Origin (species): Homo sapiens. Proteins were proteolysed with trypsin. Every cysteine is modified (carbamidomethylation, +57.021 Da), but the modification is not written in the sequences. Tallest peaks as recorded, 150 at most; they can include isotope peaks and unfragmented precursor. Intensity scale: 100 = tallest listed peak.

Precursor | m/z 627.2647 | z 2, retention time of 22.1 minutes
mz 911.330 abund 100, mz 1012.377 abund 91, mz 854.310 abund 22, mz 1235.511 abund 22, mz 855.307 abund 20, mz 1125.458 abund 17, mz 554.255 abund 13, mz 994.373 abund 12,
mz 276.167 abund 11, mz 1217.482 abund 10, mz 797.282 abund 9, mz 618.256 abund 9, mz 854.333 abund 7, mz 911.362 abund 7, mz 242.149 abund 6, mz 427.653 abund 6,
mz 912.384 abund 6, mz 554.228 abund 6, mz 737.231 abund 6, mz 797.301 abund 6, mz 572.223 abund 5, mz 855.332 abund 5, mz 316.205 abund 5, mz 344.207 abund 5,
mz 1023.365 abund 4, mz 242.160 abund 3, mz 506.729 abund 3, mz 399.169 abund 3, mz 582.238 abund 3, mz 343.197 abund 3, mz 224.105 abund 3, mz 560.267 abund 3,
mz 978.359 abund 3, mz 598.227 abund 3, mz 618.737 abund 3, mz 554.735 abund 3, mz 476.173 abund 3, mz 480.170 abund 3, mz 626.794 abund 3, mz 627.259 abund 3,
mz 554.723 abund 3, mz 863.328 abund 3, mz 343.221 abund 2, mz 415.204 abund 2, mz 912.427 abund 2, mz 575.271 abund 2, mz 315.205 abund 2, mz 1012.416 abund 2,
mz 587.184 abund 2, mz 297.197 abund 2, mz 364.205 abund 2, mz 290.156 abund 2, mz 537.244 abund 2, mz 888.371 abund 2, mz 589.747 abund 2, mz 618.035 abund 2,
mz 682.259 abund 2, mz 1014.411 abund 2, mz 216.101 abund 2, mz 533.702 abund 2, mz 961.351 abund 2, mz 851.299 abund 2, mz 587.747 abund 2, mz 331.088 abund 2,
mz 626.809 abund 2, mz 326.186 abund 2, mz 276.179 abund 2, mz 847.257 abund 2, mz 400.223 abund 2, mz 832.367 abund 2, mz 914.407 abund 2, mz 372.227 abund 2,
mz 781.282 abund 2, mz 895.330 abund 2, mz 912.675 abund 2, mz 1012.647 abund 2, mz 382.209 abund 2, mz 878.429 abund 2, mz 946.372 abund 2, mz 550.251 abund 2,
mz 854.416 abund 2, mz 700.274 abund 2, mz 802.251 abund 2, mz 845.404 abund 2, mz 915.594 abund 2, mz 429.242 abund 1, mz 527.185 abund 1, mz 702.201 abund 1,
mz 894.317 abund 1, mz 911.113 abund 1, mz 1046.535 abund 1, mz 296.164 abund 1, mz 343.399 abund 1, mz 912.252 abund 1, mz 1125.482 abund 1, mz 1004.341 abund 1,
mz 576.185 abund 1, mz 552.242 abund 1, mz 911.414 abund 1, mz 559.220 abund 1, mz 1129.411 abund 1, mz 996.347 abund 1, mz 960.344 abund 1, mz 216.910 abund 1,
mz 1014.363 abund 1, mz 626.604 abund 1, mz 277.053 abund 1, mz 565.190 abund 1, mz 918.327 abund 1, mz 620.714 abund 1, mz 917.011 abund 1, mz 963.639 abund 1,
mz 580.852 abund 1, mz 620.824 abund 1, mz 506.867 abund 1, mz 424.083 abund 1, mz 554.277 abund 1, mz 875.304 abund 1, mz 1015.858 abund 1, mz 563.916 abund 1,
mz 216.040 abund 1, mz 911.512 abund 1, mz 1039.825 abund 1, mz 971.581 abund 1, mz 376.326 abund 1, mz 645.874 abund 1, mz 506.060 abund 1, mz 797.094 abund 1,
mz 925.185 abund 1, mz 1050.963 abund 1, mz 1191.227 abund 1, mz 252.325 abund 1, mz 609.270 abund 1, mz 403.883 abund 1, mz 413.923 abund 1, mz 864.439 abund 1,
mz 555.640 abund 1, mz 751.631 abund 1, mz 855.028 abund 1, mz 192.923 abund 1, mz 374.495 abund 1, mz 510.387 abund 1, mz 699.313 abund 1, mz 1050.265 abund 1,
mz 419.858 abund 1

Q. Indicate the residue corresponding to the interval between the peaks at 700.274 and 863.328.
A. The observed gap, 163.054, agrees with the residue mass of tyrosine (Y), 163.063.

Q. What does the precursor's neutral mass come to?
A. Evaluating 2 × (m/z − 1.00728) gives 1252.515 Da.

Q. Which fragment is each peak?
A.
ion	m/z
imm Y(ph)	216.040
b3	242.149
y2	276.167
a4	315.205
b4	343.197
a5	372.227
b5-H2O	382.209
b5	400.223
y6^2+	427.653
y9-H2O^2+	554.228
y4	554.255
y10-H2O^2+	589.747
precursor-H2O^2+	618.256
precursor^2+	627.259
b7-H2O	682.259
b7	700.274
y5	797.282
y6	854.310
b8	863.328
y7	911.330
b9-H2O	960.344
b9	978.359
y8-H2O	994.373
y8	1012.377
y9	1125.458

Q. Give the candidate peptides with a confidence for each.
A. GALTGGY(ph)YDTR (99%)

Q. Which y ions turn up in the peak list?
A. y2, y4, y5, y6, y7, y8 and y9.

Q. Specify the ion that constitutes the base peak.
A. The annotation at m/z 911.330 is y7, which stands for the last 7 residues (GGYYDTR), charge 1+.

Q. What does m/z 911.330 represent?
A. The m/z 911.330 peak is y7, meaning the last 7 residues (GGYYDTR), charge 1+.

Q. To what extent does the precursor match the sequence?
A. Calculated m/z: 627.2635; error: +1.8 ppm.